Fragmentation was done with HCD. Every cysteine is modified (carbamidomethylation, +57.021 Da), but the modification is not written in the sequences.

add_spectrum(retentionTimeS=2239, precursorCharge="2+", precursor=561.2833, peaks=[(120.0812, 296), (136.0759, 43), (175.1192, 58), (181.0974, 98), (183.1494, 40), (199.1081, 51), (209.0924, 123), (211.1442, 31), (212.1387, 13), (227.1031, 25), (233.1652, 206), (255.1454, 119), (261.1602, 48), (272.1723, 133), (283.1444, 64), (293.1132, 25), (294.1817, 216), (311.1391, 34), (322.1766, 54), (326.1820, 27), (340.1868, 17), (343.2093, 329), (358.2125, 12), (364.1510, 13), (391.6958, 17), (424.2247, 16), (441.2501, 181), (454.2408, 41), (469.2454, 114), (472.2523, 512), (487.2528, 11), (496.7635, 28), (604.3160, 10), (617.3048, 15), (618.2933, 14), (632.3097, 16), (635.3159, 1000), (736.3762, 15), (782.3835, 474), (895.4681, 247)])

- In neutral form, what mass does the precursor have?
  From (m/z − 1.00728) × 2 we get 1120.552 Da.

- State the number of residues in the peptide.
  9 residues in total.

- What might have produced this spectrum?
  EPLFYEAPR (prob. 99%)

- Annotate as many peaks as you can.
  120.0812 imm(F)
136.0759 imm(Y)
175.1192 y1
183.1494 PL-CO internal
199.1081 a2
209.0924 b2-H2O
211.1442 PL internal
227.1031 b2
233.1652 LF-CO internal
255.1454 y2-NH3
261.1602 LF internal
272.1723 y2
283.1444 FY-CO internal
293.1132 YE internal
311.1391 FY internal
322.1766 b3-H2O
326.1820 y3-NH3
340.1868 b3
343.2093 y3
358.2125 PLF internal
364.1510 YEA internal
391.6958 y6 2+
424.2247 LFY internal
454.2408 y4-H2O
469.2454 b4-H2O
472.2523 y4
487.2528 b4
496.7635 y8 2+
617.3048 y5-H2O
618.2933 y5-NH3
632.3097 b5-H2O
635.3159 y5
782.3835 y6
895.4681 y7

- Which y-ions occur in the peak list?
  y1, y2, y3, y4, y5, y6, y7 and y8.

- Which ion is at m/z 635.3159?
  m/z 635.3159 is assigned as y5, that is, the last 5 residues (YEAPR), charge 1+.